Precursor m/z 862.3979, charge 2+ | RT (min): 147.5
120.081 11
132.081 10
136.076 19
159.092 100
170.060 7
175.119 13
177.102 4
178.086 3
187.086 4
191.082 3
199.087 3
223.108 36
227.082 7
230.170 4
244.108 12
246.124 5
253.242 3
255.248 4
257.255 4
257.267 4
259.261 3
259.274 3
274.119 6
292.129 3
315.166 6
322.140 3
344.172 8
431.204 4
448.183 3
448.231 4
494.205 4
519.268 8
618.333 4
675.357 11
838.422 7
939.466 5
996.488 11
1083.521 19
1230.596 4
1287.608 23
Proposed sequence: SYWGFSGTYGVASWR [98%]
Calculated mass: 1722.7791 Da; Precursor mass error: +1.3 ppm; Share of listed intensity explained: 82%; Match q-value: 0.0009; Order taken from the database: S1-W3, S13-W14
Labelled peaks: 120.081: immonium F; 136.076: immonium Y; 159.092: immonium W; 175.119: y1+; 223.108: a2+; 244.108: WG internal; 246.124: SW-CO internal; 274.119: SW internal; 292.129: GFS internal; 315.166: GVAS internal; 322.140: GTY internal; 344.172: y2-NH3+; 431.204: y3-NH3+; 448.231: y3+; 494.205: b4+; 519.268: y4+; 618.333: y5+; 675.357: y6+; 838.422: y7+; 939.466: y8+; 996.488: y9+; 1083.521: y10+; 1230.596: y11+; 1287.608: y12+

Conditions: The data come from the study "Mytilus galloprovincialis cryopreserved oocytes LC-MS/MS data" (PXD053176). Sample from Mytilus galloprovincialis. The sample: material: oocytes; multiplexed conditions: seawater control, DMSO 1.5 M, ethylene glycol 1.5 M, each cryoprotectant with flash freezing or monitored slow freezing; fraction: 6. Enzymatic digestion was performed using trypsin. MS used: LTQ Orbitrap Elite.